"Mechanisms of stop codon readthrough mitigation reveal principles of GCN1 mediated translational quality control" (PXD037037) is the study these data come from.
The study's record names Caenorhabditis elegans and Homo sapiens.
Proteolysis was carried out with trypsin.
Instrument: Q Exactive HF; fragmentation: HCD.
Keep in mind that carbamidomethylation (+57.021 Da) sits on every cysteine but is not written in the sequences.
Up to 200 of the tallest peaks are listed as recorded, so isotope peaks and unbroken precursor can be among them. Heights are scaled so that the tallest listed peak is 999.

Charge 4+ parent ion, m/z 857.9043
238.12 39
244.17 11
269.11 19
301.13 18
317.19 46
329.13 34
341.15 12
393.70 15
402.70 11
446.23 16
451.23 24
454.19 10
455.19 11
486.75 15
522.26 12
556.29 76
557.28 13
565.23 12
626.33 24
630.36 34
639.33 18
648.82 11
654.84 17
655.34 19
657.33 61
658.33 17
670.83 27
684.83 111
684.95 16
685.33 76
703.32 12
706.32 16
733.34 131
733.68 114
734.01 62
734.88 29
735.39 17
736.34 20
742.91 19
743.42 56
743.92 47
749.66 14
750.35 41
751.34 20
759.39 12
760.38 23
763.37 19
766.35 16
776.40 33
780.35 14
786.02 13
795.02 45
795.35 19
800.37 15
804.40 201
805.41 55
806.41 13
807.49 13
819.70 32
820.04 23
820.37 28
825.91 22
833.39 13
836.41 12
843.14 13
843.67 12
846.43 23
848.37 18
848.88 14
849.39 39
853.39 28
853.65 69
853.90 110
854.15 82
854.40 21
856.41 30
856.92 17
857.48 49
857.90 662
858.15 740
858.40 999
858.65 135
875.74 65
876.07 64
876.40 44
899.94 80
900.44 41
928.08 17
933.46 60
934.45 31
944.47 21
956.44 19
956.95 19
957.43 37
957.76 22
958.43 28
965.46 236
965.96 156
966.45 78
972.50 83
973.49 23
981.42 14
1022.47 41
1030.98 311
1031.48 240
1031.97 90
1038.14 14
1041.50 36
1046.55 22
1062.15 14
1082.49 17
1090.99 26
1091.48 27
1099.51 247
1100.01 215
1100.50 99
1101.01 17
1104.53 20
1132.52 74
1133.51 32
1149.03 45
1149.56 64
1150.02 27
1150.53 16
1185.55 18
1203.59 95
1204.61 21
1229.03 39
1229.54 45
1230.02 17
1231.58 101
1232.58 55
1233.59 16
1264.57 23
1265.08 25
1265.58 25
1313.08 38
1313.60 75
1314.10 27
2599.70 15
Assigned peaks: {"269.11": "HM internal", "317.19": "y3", "329.13": "PAC internal", "393.70": "b7-18(2+)", "402.70": "b7(2+)", "451.23": "b8(2+)", "486.75": "b9(2+)", "556.29": "b5", "630.36": "y6", "639.33": "b6-18", "657.33": "b6", "658.33": "b6 isotope", "684.83": "b12(2+)", "685.33": "b12(2+) isotope", "706.32": "b18(3+)", "733.34": "y19(3+)", "733.68": "y19(3+) isotope", "734.01": "y19(3+) 2nd isotope", "734.88": "y13(2+)", "735.39": "y13(2+) isotope", "750.35": "b13(2+)", "759.39": "y7", "766.35": "y20(3+)", "776.40": "a7", "795.02": "b20(3+)", "795.35": "b20(3+) isotope", "804.40": "b7", "805.41": "b7 isotope", "806.41": "b7 2nd isotope", "819.70": "y21(3+)", "820.04": "y21(3+) isotope", "846.43": "y8", "853.39": "p-18(4+)", "853.65": "p-17(4+)", "853.90": "p-17(4+) isotope", "854.15": "p-17(4+) 2nd isotope", "854.40": "p-17(4+) 3rd isotope", "857.90": "p(4+)", "858.15": "p(4+) isotope", "858.40": "p(4+) 2nd isotope", "858.65": "p(4+) 3rd isotope", "875.74": "y23(3+)", "876.07": "y23(3+) isotope", "876.40": "y23(3+) 2nd isotope", "899.94": "y16(2+)", "900.44": "y16(2+) isotope", "933.46": "y9", "956.44": "y17-18(2+)", "956.95": "y17-18(2+) isotope", "957.43": "b25(3+)", "957.76": "b25(3+) isotope", "965.46": "y17(2+)", "965.96": "y17(2+) isotope", "966.45": "y17(2+) 2nd isotope", "972.50": "b9", "973.49": "b9 isotope", "1022.47": "y18-17(2+)", "1030.98": "y18(2+)", "1031.48": "y18(2+) isotope", "1038.14": "b27(3+)", "1046.55": "y10", "1090.99": "y19-17(2+)", "1091.48": "y19-17(2+) isotope", "1099.51": "y19(2+)", "1100.01": "y19(2+) isotope", "1100.50": "y19(2+) 2nd isotope", "1101.01": "y19(2+) 3rd isotope", "1104.53": "a10", "1132.52": "b10", "1149.03": "y20(2+)", "1203.59": "a11", "1204.61": "a11 isotope", "1229.03": "y21(2+)", "1229.54": "y21(2+) isotope", "1231.58": "b11", "1232.58": "b11 isotope", "1233.59": "b11 2nd isotope", "1264.57": "y22(2+)", "1265.08": "y22(2+) isotope", "1265.58": "y22(2+) 2nd isotope", "1313.08": "y23(2+)"}
Candidate: RANVDTFPACVHMMSNEREHLSSEALEAAR, 99%
Elemental formula: C141H226N46O48S3 | Monoisotopic mass: 3427.5820 Da | Error: +1.8 ppm | Protein's organism: Caenorhabditis elegans